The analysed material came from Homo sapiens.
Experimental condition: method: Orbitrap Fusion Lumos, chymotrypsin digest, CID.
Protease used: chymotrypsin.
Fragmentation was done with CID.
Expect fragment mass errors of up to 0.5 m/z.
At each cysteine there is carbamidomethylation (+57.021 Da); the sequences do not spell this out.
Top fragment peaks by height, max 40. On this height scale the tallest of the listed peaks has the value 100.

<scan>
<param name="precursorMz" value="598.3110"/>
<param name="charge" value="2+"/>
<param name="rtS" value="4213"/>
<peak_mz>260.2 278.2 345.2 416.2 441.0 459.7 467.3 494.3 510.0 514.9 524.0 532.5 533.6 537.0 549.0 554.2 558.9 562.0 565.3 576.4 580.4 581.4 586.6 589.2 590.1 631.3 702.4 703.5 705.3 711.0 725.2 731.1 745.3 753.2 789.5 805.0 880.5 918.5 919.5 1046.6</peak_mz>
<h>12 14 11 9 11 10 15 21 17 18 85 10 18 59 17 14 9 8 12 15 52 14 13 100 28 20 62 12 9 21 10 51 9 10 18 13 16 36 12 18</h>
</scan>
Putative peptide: LHIGPLASEQM (99%)
Modified residues: none
Precursor error: +0.6 ppm
Bonds covered: 5 of 10
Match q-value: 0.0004
Specificity: one end was not made by the enzyme
Order not fixed by the main ion series: L1-L6
Annotation:
y2-H2O	260.2
y2	278.2
y4	494.3
b10(2+)	524.0
y5	565.3
parent-H2O(2+)	589.2
b6	631.3
b7	702.4
b7+i	703.5
b8	789.5
b9	918.5
b9+i	919.5
b10	1046.6